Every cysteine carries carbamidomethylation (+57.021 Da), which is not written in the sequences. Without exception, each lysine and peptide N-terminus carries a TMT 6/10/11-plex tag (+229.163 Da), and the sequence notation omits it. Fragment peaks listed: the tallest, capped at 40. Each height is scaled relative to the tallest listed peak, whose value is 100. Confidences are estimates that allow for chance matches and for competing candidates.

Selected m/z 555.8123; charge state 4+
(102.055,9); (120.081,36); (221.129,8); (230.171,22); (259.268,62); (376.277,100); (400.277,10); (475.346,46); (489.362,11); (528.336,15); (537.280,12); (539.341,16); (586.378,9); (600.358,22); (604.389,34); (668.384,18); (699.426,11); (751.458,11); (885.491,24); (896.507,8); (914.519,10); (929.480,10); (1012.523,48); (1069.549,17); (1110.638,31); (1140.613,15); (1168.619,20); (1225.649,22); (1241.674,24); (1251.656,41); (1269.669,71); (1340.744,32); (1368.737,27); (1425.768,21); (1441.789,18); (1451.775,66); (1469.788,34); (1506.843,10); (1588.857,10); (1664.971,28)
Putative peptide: GVEERPDGVTVTFEVK (prob. 99%)
Modified residues: only the fixed ones
Elemental formula: C93[13C]8H164N22[15N]2O31
Calculated mass: 2219.2203 Da
Bond coverage: 9 of 15
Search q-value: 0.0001
Protein: Dihydrolipoyl dehydrogenase (pdhD, P21880)
Precursor neutral mass: 2219.220 Da
Order taken from the database: G1-D7
Fragment annotation:
376.277 → y1+
1269.669 → b10+
1451.775 → b12-H2O+
1012.523 → b7+
475.346 → y2+
1251.656 → b10-H2O+
120.081 → immonium F
1469.788 → b12+
604.389 → y3+
1340.744 → a11+
1368.737 → b11+
1241.674 → a10+
230.171 → whole tag
1168.619 → b9+
1441.789 → a12+
1069.549 → b8+
751.458 → y4+
102.055 → immonium E
586.378 → y3-H2O+

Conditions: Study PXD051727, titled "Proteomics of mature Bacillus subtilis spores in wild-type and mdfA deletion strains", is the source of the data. Sampled organism(s): Bacillus subtilis PY79. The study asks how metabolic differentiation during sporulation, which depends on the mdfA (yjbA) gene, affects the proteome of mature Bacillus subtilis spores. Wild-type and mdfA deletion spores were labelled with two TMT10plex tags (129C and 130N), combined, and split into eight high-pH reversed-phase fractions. Sample conditions: strain: PY79; material: mature spores; extract: high pH reversed-phase peptide fraction; fraction: 3. Peptides were produced with trypsin as the protease. The spectra were recorded on Orbitrap Fusion.